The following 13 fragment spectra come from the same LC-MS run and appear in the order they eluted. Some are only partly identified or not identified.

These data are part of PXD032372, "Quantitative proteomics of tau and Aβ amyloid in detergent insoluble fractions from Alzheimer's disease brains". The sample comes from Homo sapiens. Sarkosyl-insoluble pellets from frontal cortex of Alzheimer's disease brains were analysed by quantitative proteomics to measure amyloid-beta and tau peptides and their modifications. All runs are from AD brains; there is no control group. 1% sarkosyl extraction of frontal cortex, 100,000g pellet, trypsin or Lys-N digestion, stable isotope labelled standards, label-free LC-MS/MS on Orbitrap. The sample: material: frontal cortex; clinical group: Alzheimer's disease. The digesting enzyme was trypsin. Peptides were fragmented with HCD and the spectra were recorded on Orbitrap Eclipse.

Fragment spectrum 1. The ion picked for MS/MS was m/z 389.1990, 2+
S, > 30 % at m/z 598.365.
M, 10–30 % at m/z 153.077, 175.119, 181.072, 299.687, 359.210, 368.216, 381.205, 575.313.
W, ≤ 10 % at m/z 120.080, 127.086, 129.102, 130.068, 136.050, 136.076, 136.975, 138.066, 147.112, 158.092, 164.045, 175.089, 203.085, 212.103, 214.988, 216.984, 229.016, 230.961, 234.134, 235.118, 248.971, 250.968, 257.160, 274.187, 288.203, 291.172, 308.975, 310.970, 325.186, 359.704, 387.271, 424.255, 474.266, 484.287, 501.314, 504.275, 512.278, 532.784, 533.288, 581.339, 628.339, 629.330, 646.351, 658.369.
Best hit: MATGLER
Confidence in the match: 70%
Competing matches: none of these (confidence 30%)
Fragment assignments: y1 +R (175.119), y4 +GLE (474.266), y5 +T (575.313), y6 +A (646.351), b2 +MA (203.085), y1-NH3 (158.092), y6-H2O (628.339), y6-NH3 (629.330), a2 (175.089)

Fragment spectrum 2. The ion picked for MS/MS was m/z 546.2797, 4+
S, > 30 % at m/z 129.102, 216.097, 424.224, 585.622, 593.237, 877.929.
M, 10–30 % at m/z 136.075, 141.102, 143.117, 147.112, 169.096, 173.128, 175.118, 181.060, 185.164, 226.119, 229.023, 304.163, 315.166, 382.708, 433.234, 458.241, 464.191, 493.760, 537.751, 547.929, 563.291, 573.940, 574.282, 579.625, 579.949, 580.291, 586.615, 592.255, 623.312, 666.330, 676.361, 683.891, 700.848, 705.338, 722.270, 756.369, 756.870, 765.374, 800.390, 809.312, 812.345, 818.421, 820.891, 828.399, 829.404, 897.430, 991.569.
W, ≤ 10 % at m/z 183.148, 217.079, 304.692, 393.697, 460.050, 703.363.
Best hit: SQVLPQEGPVKESHSTTTEK
Confidence in the match: 90%
Theoretical neutral mass: 2181.0913 Da | Cleavages seen: 9 of 19
Fragment assignments: y1 +K (147.112), y6 (666.330), y10++ (574.282), y13++ +GPV (700.848), y14++ +E (765.374), y15++ +Q (829.404), y16++ +P (877.929), y16+++ (585.622), y17+++ +L (623.312), b2 +SQ (216.097), b3 +V (315.166), y1-H2O (129.102), y14-H2O++ (756.369), y15-NH3++ (820.891), y14-H2O++ isotope (756.870)

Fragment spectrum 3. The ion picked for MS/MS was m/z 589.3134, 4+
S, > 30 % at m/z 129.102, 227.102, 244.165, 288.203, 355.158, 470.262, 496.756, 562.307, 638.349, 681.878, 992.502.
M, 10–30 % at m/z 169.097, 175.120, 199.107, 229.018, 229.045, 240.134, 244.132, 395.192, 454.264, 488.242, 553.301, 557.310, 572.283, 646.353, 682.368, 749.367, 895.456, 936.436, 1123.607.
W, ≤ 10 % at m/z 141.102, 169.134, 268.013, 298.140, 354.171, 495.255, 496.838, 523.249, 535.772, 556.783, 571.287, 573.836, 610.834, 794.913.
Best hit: KTKPQQPVSEPAAPEQPAPEPK
Confidence in the match: 90%
Theoretical neutral mass: 2353.2278 Da | Cleavages seen: 9 of 21
Fragment assignments: y2 +PK (244.165), y4 +PE (470.262), y6 +PA (638.349), y8 +EQ (895.456), y9 +P (992.502), y9++ (496.756), b10 (1123.607), b10++ (562.307), b11++ +P (610.834), b12++ +A (646.353), b13++ +A (681.878), b15++ +PE (794.913), y1-H2O (129.102), y9-NH3++ (488.242), b10-H2O++ (553.301), PA-CO internal (141.102), PA internal (169.097), EP-CO internal (199.107), EP internal (227.102), PAA internal (240.134), EPA internal (298.140), PEQ internal (355.158), PAPE internal (395.192), PEQPA internal (523.249)

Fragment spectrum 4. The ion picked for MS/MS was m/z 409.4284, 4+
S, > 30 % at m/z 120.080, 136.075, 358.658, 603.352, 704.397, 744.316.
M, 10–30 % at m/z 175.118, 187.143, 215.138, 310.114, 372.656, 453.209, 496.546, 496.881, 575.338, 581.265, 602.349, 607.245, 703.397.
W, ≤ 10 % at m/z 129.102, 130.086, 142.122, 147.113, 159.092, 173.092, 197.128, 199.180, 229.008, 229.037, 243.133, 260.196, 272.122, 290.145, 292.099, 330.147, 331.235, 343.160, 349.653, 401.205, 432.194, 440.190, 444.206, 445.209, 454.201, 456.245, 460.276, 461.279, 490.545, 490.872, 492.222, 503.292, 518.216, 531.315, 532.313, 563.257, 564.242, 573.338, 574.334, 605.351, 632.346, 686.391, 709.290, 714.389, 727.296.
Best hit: FGYRDDHYQYDR
Confidence in the match: 90%
Theoretical neutral mass: 1633.6910 Da | Cleavages seen: 5 of 11
Fragment assignments: y1 +R (175.118), y2 +D (290.145), y3 +Y (453.209), y4 +Q (581.265), y11++ (744.316), y11+++ (496.546), y4-H2O (563.257), y4-NH3 (564.242), y5-NH3 (727.296), y6-H2O++ (432.194), GYRD internal (492.222), imm(F) (120.080), imm(Y) (136.075), y11+++ isotope (496.881)
Probably co-isolated: ITAAEALK, 2+, precursor 408.74. Ions: y1 (147.113), b2 (215.138), y2 (260.196), y3 (331.235), y4 (460.276), y5 (531.315), y6 (602.349), y7 (703.397)

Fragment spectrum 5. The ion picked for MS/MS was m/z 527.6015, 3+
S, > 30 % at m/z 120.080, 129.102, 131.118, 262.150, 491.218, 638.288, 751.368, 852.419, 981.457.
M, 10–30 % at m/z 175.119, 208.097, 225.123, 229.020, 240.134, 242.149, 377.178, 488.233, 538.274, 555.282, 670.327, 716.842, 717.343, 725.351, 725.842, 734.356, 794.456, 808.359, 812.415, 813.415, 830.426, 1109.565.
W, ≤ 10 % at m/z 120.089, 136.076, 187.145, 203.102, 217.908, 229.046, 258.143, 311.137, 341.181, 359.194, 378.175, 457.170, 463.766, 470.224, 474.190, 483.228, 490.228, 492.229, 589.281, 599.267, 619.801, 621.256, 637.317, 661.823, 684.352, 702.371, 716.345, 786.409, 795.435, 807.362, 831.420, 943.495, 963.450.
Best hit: LQTEKETLFNDSR
Confidence in the match: 99%
Theoretical neutral mass: 1579.7842 Da | Cleavages seen: 12 of 12
Fragment assignments: y1 +R (175.119), y2 +S (262.150), y3 +D (377.178), y4 +N (491.218), y5 +F (638.288), y6 +L (751.368), y7 +T (852.419), y8 +E (981.457), y9 +K (1109.565), y9++ (555.282), y10++ +E (619.801), y11++ +T (670.327), y12++ +Q (734.356), b2 +LQ (242.149), b7 (830.426), b8 +L (943.495), y4-NH3 (474.190), y5-NH3 (621.256), y5-NH3++ (311.137), y8-H2O (963.450), y11-NH3++ (661.823), y12-H2O++ (725.351), y12-NH3++ (725.842), b2-NH3 (225.123), b7-H2O (812.415), EK-H2O internal (240.134), EK internal (258.143), TEK-H2O internal (341.181), TEK internal (359.194), TEKE internal (488.233), LFND internal (490.228), imm(F) (120.080)

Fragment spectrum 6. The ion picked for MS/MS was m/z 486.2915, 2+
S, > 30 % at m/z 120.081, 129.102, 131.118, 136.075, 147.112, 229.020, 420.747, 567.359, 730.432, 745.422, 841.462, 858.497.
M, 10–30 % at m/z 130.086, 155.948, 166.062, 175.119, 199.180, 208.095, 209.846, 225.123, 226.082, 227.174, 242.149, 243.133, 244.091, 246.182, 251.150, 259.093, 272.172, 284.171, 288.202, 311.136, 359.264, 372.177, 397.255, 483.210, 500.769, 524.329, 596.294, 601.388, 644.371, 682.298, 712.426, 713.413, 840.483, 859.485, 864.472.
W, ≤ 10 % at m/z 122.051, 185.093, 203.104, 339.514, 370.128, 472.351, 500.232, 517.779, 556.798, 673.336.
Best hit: LQEELLVK
Confidence in the match: 99%
Theoretical neutral mass: 970.5699 Da | Cleavages seen: 7 of 7
Fragment assignments: y1 +K (147.112), y2 +V (246.182), y3 +L (359.264), y4 +L (472.351), y5 +E (601.388), y6 +E (730.432), y7 +Q (858.497), b2 +LQ (242.149), b4 +EE (500.232), y1-H2O (129.102), y1-NH3 (130.086), y6-H2O (712.426), y6-NH3 (713.413), y7-H2O (840.483), y7-NH3 (841.462), y7-H2O++ (420.747), b2-NH3 (225.123), b4-NH3 (483.210), b5-NH3 (596.294), LL-CO internal (199.180), LL internal (227.174), EL internal (243.133), EE internal (259.093), EEL internal (372.177)

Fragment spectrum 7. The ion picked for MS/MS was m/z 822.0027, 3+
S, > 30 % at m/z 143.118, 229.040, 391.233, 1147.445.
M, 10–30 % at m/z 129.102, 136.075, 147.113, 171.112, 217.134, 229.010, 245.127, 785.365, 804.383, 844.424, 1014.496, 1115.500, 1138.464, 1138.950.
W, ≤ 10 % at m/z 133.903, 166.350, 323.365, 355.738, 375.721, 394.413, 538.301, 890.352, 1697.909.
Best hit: AVSGYQSHDDSSDNSEC[+57.0215]SFPFK
Confidence in the match: 90%
Theoretical neutral mass: 2462.9921 Da | Cleavages seen: 5 of 21
Fragment assignments: y1 +K (147.113), y3 +PF (391.233), y4 +F (538.301), y6 +C[+57.0215]S (785.365), b2 +AV (171.112), y1-H2O (129.102), a2 (143.118), FP-CO internal (217.134), FP internal (245.127), imm(Y) (136.075)

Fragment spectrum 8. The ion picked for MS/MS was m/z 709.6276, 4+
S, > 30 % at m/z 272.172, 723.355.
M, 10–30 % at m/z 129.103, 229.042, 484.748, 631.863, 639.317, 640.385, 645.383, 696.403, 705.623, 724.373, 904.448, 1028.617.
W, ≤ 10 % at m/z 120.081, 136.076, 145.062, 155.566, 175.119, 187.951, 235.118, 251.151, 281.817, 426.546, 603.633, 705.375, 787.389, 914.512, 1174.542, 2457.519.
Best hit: KPLLQSFTLPHQPAPPDAGPGEREPR
Confidence in the match: 90%
Theoretical neutral mass: 2834.4828 Da | Cleavages seen: 7 of 25
Fragment assignments: y1 +R (175.119), y2 +P (272.172), y9++ (484.748), y12++ +PPD (639.317), y12+++ (426.546), y14++ +PA (723.355), y15++ +Q (787.389), y17++ +PH (904.448), b9 (1028.617), b11++ +PH (631.863), precursor-NH3++++ (705.375), PH internal (235.118), imm(F) (120.081), precursor-NH3++++ isotope (705.623)

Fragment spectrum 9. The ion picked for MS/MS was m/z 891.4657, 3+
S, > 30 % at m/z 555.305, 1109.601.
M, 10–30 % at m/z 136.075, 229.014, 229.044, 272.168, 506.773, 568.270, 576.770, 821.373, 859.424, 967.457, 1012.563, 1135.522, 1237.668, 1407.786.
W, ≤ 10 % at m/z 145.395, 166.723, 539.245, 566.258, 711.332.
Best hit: QPQTQQQQQGLGLQPPQQALTQAR
Confidence in the match: 90%
Theoretical neutral mass: 2671.3790 Da | Cleavages seen: 6 of 23
Fragment assignments: y9 (1012.563), y9++ (506.773), y10 +P (1109.601), y10++ (555.305), y11 +Q (1237.668), y13 +GL (1407.786), b6 (711.332), b8 +QQ (967.457), b5-NH3 (566.258), b10-NH3 (1135.522)

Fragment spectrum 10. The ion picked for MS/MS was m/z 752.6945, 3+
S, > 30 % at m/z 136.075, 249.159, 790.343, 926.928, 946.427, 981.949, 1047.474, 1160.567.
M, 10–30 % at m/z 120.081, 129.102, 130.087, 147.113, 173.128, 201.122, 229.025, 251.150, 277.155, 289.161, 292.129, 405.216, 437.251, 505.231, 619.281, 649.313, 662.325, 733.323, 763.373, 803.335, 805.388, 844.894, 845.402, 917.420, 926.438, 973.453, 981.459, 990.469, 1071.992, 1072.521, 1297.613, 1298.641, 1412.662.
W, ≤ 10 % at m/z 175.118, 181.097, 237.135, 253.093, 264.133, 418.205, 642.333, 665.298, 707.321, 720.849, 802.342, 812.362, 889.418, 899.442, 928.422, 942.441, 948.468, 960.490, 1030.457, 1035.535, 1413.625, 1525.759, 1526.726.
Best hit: LYQYYLDHLTGVGNNSEGGR
Confidence in the match: 99%
Theoretical neutral mass: 2255.0607 Da | Cleavages seen: 18 of 19
Fragment assignments: y1 +R (175.118), y3 +GG (289.161), y4 +E (418.205), y5 +S (505.231), y6 +N (619.281), y7 +N (733.323), y8 +G (790.343), y9 +V (889.418), y10 +G (946.427), y11 +T (1047.474), y12 +L (1160.567), y13 +H (1297.613), y13++ (649.313), y14 +D (1412.662), y15 +L (1525.759), y15++ (763.373), y16++ +Y (844.894), y17++ +Y (926.438), y18++ +Q (990.469), y19++ +Y (1071.992), b2 +LY (277.155), b3 +Q (405.216), y10-H2O (928.422), y11-NH3 (1030.457), y17-H2O++ (917.420), y18-H2O++ (981.459), y18-NH3++ (981.949), b7-NH3 (942.441), a2 (249.159), HL internal (251.150), DH internal (253.093), YQ-CO internal (264.133), YQ internal (292.129), imm(Y) (136.075), y16++ isotope (845.402)

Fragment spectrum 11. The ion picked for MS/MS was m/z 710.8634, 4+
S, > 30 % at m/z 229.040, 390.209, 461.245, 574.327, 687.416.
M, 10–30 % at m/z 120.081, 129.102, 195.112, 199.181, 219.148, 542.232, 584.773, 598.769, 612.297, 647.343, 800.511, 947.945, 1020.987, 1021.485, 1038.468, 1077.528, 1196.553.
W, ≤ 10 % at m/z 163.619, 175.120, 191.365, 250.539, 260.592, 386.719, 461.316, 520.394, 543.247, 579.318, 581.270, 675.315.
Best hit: DKAEHC[+57.0215]INDIAFKPDGTQLILAAGSR
Confidence in the match: 90%
Theoretical neutral mass: 2839.4287 Da | Cleavages seen: 9 of 25
Fragment assignments: y1 +R (175.120), y4 +AGS (390.209), y5 +A (461.245), y6 +L (574.327), y7 +I (687.416), y8 +L (800.511), b5 (581.270), b9++ (542.232), b10 +I (1196.553), b10++ (598.769), b18++ (1020.987), b19++ +L (1077.528), b17-H2O++ (947.945), imm(F) (120.081), b18++ isotope (1021.485)

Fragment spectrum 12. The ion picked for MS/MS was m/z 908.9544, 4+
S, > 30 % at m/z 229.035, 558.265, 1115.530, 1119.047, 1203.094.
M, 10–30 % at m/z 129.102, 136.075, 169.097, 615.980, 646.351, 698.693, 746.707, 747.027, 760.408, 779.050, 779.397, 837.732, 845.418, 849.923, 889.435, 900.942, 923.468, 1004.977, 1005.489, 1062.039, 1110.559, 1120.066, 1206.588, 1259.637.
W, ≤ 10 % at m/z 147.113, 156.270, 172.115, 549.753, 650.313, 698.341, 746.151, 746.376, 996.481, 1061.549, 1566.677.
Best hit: GSPSLHAVLERDEGHLFYIDPAIPEENPSLSSR
Confidence in the match: 90%
Theoretical neutral mass: 3631.7907 Da | Cleavages seen: 9 of 32
Fragment assignments: y6 (646.351), y7 +N (760.408), y8 +E (889.435), y10 +PE (1115.530), y10++ (558.265), b16++ (849.923), b17++ +F (923.468), b17+++ (615.980), b19++ +YI (1061.549), b20++ +D (1119.047), b20+++ (746.376), b22++ +PA (1203.094), b23++ +I (1259.637), b27+++ (996.481), y10-NH3++ (549.753), b20-NH3++ (1110.559), PA internal (169.097), imm(Y) (136.075)

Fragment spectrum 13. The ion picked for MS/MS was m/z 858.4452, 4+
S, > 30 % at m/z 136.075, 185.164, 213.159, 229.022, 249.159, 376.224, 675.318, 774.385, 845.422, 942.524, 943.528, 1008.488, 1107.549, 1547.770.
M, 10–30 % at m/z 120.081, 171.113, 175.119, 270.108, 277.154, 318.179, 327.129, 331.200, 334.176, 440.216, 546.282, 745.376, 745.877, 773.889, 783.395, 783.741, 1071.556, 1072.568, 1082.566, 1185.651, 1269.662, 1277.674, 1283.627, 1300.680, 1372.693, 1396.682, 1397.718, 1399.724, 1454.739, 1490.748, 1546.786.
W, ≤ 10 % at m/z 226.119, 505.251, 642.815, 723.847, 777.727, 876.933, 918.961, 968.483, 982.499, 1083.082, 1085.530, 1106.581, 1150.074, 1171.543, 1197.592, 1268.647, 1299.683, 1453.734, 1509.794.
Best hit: VLYLGAASGTTVSHVSDIIGPDGLVYAVEFSHR
Confidence in the match: 90%
Theoretical neutral mass: 3429.7569 Da | Cleavages seen: 12 of 32
Fragment assignments: y1 +R (175.119), y4 +FSH (546.282), y5 +E (675.318), y6 +V (774.385), y7 +A (845.422), y8 +Y (1008.488), y9 +V (1107.549), y11 +GL (1277.674), y13++ +PD (745.376), y14 +G (1546.786), y14++ (773.889), b2 +VL (213.159), b3 +Y (376.224), a2 (185.164), LG internal (171.113), LY-CO internal (249.159), GPD internal (270.108), LY internal (277.154), GPDG internal (327.129), YLG internal (334.176), imm(F) (120.081), imm(Y) (136.075), y13++ isotope (745.877)